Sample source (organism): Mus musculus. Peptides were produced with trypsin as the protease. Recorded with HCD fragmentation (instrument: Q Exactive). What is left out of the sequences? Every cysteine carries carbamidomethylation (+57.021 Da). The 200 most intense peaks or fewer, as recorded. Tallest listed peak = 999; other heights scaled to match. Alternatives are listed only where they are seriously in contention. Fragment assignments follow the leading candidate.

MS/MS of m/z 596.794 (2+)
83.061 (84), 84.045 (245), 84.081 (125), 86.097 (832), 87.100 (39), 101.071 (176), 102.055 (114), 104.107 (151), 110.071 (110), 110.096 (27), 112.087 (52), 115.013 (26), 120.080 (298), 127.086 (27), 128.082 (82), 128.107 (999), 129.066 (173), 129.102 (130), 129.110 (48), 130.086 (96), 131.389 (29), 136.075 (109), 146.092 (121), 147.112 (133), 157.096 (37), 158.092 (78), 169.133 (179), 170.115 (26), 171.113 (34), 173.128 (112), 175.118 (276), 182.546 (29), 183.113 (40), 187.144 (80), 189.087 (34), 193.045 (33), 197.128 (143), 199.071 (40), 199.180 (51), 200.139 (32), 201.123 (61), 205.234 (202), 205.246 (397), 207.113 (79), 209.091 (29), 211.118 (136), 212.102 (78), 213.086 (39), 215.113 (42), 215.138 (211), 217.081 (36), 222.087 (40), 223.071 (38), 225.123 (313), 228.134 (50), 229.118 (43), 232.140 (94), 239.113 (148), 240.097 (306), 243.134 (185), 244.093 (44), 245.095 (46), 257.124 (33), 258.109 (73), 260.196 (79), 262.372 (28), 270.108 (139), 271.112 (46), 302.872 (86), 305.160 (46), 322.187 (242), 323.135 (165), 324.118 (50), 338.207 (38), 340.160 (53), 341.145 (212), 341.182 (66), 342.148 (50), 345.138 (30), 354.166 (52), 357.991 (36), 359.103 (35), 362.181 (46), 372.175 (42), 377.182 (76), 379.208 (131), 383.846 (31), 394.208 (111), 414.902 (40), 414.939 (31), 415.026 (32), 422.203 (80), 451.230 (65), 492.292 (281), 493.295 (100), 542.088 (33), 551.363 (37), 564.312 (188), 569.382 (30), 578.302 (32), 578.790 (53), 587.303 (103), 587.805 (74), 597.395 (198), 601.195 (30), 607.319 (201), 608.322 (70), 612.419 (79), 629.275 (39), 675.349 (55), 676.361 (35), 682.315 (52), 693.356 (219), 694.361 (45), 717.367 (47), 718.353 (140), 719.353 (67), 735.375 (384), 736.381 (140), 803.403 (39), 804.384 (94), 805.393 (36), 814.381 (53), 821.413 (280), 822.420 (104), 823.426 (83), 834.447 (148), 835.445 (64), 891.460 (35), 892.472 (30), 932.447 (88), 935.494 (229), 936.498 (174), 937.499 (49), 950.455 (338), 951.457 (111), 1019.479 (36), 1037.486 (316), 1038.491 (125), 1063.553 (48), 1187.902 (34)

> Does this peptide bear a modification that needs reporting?
Yes, the peptide has acetylation on the N-terminus.

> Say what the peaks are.
a1 at 128.11, imm(L/I) at 86.10, y7 at 950.46, y8 at 1037.49, b2-18 at 225.12, internal-EQ-18 at 240.10, imm(F) at 120.08, y6 at 821.41, y1 at 175.12, imm(E-18) at 84.05, y2 at 322.19, y5 at 693.36, a2 at 215.14, y4 at 564.31, b2 at 243.13, imm(Q) at 101.07, y8 iso1 at 1038.49, imm(E) at 102.06, y7 iso1 at 951.46, y6 iso1 at 822.42, y6-17 at 804.38, y7-18 at 932.45, y6 iso2 at 823.43, y1-17 at 158.09, internal-EQ at 258.11, y3 at 451.23, y5-18 at 675.35, imm(R-17) at 112.09, b3-18 at 354.17, a1 iso1 at 129.11, y2-17 at 305.16, y5 iso1 at 694.36, b3 at 372.18, internal-SE-18 at 199.07, imm(L/I) iso1 at 87.10, y6-18 at 803.40, b5 at 629.28, y8-18 at 1019.48, internal-SE at 217.08, y6-17 iso1 at 805.39, internal-SE-28 at 189.09, internal-SEQ at 345.14

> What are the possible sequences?
[+42.0106]-LSEQELEFR (0.85) / another sequence or form (0.15)